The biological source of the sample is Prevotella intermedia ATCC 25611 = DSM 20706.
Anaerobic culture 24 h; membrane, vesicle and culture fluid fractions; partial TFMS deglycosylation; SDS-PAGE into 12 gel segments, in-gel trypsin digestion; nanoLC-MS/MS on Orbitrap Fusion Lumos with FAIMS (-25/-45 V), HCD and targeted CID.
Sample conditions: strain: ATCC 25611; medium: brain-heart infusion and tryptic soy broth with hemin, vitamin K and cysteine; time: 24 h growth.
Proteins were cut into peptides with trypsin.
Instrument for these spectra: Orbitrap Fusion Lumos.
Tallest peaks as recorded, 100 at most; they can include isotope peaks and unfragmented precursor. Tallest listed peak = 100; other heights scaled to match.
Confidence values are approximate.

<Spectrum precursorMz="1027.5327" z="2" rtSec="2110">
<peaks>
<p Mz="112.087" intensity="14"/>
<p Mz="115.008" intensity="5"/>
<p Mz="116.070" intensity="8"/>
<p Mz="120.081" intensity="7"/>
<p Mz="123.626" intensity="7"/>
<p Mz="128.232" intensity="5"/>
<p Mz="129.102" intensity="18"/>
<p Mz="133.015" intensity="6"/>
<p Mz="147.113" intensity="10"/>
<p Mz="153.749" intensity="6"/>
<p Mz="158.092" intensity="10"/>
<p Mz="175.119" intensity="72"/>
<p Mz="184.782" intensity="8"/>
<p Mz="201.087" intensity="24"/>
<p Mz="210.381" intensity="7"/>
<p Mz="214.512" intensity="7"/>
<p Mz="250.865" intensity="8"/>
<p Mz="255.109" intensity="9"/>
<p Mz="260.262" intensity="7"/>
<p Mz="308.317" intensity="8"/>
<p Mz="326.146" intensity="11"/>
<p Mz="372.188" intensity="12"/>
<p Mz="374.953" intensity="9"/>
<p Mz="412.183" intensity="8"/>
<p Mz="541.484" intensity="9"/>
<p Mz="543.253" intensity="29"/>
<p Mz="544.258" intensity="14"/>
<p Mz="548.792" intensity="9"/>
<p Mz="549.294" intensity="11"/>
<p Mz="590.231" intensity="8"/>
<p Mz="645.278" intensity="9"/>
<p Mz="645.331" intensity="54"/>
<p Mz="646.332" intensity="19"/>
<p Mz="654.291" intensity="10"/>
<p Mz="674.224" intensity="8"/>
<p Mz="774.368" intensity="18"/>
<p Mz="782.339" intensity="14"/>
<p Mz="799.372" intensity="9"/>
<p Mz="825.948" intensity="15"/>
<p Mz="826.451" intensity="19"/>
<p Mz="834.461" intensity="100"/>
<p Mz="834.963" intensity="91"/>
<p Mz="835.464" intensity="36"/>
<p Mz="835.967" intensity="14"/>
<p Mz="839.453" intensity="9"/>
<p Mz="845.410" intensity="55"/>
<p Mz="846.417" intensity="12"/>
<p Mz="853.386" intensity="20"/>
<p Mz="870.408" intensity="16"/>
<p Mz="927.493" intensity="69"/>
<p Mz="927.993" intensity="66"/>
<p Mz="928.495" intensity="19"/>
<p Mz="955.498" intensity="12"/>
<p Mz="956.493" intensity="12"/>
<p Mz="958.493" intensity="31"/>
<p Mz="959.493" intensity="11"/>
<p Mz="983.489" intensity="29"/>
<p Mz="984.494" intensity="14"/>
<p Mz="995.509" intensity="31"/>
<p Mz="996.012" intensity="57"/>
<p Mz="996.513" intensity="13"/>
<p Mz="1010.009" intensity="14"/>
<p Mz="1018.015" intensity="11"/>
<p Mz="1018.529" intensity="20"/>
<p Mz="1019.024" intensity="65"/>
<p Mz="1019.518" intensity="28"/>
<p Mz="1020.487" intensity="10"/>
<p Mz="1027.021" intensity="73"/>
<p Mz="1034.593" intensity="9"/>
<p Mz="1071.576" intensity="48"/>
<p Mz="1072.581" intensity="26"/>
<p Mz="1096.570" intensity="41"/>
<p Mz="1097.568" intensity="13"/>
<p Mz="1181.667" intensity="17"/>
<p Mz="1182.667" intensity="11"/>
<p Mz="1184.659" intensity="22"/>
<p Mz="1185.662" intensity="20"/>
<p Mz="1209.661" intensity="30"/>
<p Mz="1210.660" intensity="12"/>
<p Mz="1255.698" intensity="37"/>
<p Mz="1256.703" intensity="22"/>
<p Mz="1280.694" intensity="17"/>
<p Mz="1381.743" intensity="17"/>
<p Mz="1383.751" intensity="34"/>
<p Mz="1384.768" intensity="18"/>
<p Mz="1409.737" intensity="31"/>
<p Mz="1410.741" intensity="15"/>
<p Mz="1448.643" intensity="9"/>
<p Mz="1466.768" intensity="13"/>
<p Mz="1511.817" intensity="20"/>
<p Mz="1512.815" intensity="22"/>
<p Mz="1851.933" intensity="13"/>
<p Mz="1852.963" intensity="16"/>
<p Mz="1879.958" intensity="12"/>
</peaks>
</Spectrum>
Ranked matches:
- AEADRQQAILIAEGQAE[+14.0157]AR - good
Modifications: methylation on E17
Calculated monoisotopic mass: 2053.0552 Da
Backbone bonds with an ion: 13 of 18
Order not shown by the fragments: A1-E2, A3-D4, Q15-A18
Annotated peaks: 112.09: R-NH3 immonium | 158.09: y1-NH3+ | 175.12: y1+ | 201.09: b2+ | 372.19: y3-NH3+ | 543.25: b5+ | 544.26: b5+ 13C | 548.79: b10++ | 549.29: b10++ 13C | 645.33: y6+ | 646.33: y6+ 13C | 774.37: y7+ | 782.34: b7-NH3+ | 799.37: b7+ | 825.95: y15-NH3++ | 826.45: y15-NH3++ 13C | 834.46: y15++ | 834.96: y15++ 13C | 835.46: y15++ 13C2 | 835.97: y15++ 13C3 | 845.41: y8+ | 846.42: y8+ 13C | 853.39: b8-NH3+ | 870.41: b8+ | 927.49: y17++ | 927.99: y17++ 13C | 928.50: y17++ 13C2 | 955.50: a9+ | 958.49: y9+ | 959.49: y9+ 13C | 983.49: b9+ | 984.49: b9+ 13C | 1018.53: p-H2O++ | 1019.02: p-NH3++ | 1019.52: p-NH3++ 13C | 1071.58: y10+ | 1072.58: y10+ 13C | 1096.57: b10+ | 1097.57: b10+ 13C | 1181.67: a11+ | 1182.67: a11+ 13C | 1184.66: y11+ | 1185.66: y11+ 13C | 1209.66: b11+ | 1210.66: b11+ 13C | 1255.70: y12+ | 1256.70: y12+ 13C | 1280.69: b12+ | 1381.74: a13+ | 1383.75: y13+ | 1409.74: b13+ | 1410.74: b13+ 13C | 1466.77: b14+ | 1511.82: y14+ | 1512.82: y14+ 13C | 1879.96: b18+